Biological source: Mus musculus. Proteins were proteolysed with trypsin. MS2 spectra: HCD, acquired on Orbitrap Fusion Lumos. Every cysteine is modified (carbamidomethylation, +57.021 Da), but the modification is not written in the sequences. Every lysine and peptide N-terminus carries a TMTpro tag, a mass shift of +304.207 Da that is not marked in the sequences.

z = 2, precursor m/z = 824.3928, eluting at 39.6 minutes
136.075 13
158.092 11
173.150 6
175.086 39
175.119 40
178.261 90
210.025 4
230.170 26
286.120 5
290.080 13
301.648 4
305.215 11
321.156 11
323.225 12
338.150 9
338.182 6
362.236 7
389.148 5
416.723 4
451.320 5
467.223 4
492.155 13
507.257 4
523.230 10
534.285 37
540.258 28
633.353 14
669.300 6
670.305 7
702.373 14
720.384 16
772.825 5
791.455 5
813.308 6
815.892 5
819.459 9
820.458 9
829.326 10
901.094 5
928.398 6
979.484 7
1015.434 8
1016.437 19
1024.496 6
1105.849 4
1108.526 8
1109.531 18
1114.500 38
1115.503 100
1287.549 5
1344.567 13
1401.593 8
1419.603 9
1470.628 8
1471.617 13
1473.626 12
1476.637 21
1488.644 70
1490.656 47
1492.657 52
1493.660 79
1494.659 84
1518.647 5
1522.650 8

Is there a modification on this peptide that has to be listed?
Yes; oxidation on W9.

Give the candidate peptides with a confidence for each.
- GGDVSVCEW[Oxidation]YR 90%

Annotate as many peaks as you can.
| m/z | ion |
|---|---|
| 136.075 | Imm-Y |
| 158.092 | y1-NH3 |
| 175.119 | y1 |
| 305.215 | tag ion |
| 321.156 | y2-NH3 |
| 338.182 | y2 |
| 362.236 | b1 |
| 389.148 | int(VCE) |
| 492.155 | int(CEW[Oxidation]) |
| 523.230 | y3-NH3 |
| 534.285 | b3 |
| 540.258 | y3 |
| 633.353 | b4 |
| 669.300 | y4 |
| 702.373 | b5-H2O |
| 720.384 | b5 |
| 791.455 | a6 |
| 819.459 | b6 |
| 820.458 | b6 iso1 |
| 829.326 | y5 |
| 928.398 | y6 |
| 979.484 | b7 |
| 1015.434 | y7 |
| 1108.526 | b8 |
| 1114.500 | y8 |

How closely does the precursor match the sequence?
Expected m/z 824.3914; deviation +1.6 ppm.